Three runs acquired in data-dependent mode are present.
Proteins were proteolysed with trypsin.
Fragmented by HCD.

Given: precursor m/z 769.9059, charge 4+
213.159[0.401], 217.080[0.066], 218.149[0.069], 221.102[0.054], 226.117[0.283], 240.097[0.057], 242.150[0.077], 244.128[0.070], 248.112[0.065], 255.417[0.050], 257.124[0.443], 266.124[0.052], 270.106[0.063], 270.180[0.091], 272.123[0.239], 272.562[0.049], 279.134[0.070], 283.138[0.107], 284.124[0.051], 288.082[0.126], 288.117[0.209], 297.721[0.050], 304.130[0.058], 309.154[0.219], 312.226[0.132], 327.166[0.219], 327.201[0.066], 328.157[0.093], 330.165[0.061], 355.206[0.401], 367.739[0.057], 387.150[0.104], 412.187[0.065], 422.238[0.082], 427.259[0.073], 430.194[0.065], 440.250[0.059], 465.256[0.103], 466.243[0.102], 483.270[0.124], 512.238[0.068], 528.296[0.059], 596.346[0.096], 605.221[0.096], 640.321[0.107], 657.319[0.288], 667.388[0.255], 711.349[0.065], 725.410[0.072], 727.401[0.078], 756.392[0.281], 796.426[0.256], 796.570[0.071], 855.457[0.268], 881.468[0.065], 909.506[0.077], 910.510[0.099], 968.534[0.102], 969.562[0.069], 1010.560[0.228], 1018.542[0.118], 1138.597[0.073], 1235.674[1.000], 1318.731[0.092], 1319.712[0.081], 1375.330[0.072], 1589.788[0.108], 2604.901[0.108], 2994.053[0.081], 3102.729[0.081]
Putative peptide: GAQATDIVVLVVAADDGVM[+15.9949]PQTIEAIQHAK - 0.99
Formula: C133H222N36O45S
Calculated monoisotopic mass: 3075.5911 Da
Precursor error: +1.1 ppm
Explained intensity: 72%
Bond coverage: 15 of 29
Neutral mass: 3075.594 Da
Stretches of unproven order: G1-Q3, T5-I7, V11-M19, P20-Q21, A29-K30
Peak identities:
- 218.149: y2
- 355.206: y3
- 483.270: y4
- 596.346: y5
- 667.388: y6
- 796.426: y7
- 909.506: y8
- 1010.560: y9
- 1235.674: y11
- 257.124: b3
- 328.157: b4
- 657.319: b7
- 756.392: b8
- 855.457: b9
- 968.534: b10
- 465.256: y4-18
- 466.243: y4-17
- 240.097: b3-17
- 412.187: b5-17
- 213.159: IV internal
- 217.080: TD internal
- 226.117: PQ internal
- 242.150: IQ internal
- 266.124: QH internal
- 270.106: ATD-18 internal
- 270.180: VVA internal
- 272.123: DGV internal
- 288.082: DDG internal
- 288.117: ATD internal
- 304.130: GVM[+15.9949] internal
- 309.154: PQT-18 internal
- 312.226: IVV internal
- 327.166: PQT internal
- 330.165: TDI internal
- 387.150: DDGV internal
- 440.250: PQTI internal